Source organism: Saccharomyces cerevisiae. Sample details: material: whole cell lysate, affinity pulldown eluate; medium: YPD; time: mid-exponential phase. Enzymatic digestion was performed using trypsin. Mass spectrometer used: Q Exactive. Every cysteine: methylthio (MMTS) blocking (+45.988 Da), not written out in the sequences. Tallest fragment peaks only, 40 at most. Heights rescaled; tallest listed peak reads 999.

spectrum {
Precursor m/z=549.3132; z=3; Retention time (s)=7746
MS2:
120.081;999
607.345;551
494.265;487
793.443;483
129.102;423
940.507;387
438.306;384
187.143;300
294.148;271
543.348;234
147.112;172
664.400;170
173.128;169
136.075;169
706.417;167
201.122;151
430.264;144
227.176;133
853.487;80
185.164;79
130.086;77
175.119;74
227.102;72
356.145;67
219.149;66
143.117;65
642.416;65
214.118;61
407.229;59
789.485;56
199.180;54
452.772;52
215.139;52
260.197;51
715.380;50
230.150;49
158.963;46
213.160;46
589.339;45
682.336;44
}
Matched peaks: 120.081 immonium F, 607.345 y5, 494.265 y4, 793.443 b7, 129.102 y1-18, 940.507 b8, 438.306 b4, 294.148 y2, 543.348 y5-64, 147.112 y1, 664.400 b6, 173.128 LS-28 internal, 706.417 y6, 201.122 LS internal, 430.264 y4-64, 853.487 y7, 185.164 IV-28 internal, 130.086 y1-17, 227.102 PE internal, 356.145 PEE internal, 642.416 y6-64, 407.229 y3, 789.485 y7-64, 230.150 y2-64, 213.160 IV internal, 589.339 y5-18
Rank 1: KPIVPEEFVLSIM[+15.9949]K (prob. 0.99)
Mods: oxidation on M13
Intensity explained: 83%
Bond coverage: 9 of 13
Protein: tRNA acetyltransferase TAN1 (TAN1, P53072)
Location: 130-143
Residues the ladder does not order: K1-V4, P5-E6